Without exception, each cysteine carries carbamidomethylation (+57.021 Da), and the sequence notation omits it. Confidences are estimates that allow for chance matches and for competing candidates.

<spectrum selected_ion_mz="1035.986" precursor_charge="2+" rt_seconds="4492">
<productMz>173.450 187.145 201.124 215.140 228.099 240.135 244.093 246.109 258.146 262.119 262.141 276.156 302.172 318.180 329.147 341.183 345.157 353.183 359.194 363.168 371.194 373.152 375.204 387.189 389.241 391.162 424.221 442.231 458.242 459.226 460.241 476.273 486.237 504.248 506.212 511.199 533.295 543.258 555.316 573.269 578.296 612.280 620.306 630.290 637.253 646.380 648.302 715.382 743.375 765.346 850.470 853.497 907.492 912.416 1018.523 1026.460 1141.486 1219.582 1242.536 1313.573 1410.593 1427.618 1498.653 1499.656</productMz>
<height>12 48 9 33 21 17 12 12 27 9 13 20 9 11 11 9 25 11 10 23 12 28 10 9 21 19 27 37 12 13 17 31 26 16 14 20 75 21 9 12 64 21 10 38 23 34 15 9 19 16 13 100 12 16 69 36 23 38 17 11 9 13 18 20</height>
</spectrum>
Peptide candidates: {"TLSSAIANATN(deam)NFKMDEDK": "95%"}
Calculated monoisotopic mass: 2069.9576 Da; Measured neutral mass: 2069.957 Da; Residues the ladder does not order: T1-L2, S4-A5, D16-E17, D18-K19
Identified fragments:
* 187.15 = a2
* 215.14 = b2
* 228.10 = int. SSA-18
* 246.11 = int. SSA
* 262.14 = y2
* 302.17 = b3
* 359.19 = int. LSSA
* 371.19 = b4-18
* 442.23 = b5-18
* 460.24 = b5
* 506.21 = y4
* 555.32 = b6-18
* 637.25 = y5
* 765.35 = y6
* 912.42 = y7
* 1026.46 = y8
* 1141.49 = y9
* 1242.54 = y10
* 1313.57 = y11
* 1410.59 = y12-17
* 1427.62 = y12
* 1498.65 = y13
* 1499.66 = y13 M+1

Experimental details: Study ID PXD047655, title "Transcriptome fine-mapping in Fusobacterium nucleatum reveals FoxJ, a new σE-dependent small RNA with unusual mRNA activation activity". Source organism: Fusobacterium nucleatum subsp. nucleatum ATCC 23726. Sample conditions: strain: ATCC 23726; material: cells; genome: NZ_CP028109.1. Proteolysis was carried out with trypsin. Instrument and fragmentation method: Orbitrap Fusion, HCD.